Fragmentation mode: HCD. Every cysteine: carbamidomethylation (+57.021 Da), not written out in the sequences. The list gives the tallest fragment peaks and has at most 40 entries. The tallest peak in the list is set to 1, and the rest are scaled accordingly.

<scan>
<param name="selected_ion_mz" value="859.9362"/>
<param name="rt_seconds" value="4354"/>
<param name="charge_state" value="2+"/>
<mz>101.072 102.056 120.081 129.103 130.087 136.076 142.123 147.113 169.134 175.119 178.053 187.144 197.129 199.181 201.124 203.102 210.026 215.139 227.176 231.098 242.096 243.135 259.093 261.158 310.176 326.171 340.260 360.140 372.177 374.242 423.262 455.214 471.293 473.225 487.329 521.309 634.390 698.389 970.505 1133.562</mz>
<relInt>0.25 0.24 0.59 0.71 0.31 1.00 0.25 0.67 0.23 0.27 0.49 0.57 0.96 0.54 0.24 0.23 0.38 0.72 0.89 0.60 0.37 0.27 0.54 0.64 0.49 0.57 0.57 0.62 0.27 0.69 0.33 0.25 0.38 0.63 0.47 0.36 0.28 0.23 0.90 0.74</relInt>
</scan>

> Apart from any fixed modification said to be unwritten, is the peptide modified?
Modifications to report: none.

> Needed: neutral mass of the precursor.
Result 1717.858 Da; calc: (m/z − 1.00728) × 2.

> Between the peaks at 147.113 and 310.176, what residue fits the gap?
The separation is 163.063, consistent with tyrosine (Y) at residue mass 163.063.

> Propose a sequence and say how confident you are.
LTEELYGNTFQLYK [99%]

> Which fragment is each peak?
ion	m/z
imm Q	101.072
imm E	102.056
imm F	120.081
y1-H2O	129.103
y1-NH3	130.087
imm Y	136.076
y1	147.113
a2	187.144
b2-H2O	197.129
TE-CO internal	203.102
b2	215.139
TE internal	231.098
EL internal	243.135
EE internal	259.093
y2	310.176
b3-H2O	326.171
TEE internal	360.140
EEL internal	372.177
y3	423.262
b4-H2O	455.214
b4	473.225
y5	698.389
y8	970.505
y9	1133.562

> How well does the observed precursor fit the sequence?
The error is +0.9 ppm relative to the theoretical m/z of 859.9354.

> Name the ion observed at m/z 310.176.
Assignment for m/z 310.176: y2, i.e. the last 2 residues (YK), charge 1+.

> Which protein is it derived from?
Pumilio homolog 3 (PUM3, Q15397), residues 271 to 284.